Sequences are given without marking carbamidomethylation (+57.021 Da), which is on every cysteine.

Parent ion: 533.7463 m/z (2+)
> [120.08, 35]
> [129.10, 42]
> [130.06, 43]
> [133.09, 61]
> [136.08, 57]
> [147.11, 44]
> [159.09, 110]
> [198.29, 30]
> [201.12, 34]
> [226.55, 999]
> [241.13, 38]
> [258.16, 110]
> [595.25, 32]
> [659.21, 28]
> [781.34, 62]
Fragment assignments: 129.10 (y1-H2O); 147.11 (y1); 159.09 (immonium W); 258.16 (a2); 595.25 (y5); 781.34 (y6)
Sequence: WVWGMMEK
Confidence: 90%
Mods: none; Elemental formula: C50H71N11O11S2; Monoisotopic mass: 1065.4776 Da; Bonds covered: 3 of 7; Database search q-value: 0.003; Observed mass: 1065.478 Da; Order not fixed by the main ion series: W1-V2, G4-E7

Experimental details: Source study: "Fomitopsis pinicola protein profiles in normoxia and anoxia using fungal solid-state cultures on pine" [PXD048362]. The sample was prepared from Fomitopsis pinicola. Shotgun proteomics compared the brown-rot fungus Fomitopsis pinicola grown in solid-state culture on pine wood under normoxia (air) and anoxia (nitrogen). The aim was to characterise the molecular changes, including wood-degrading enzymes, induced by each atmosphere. Enzyme: trypsin. The instrument was Orbitrap Exploris 480.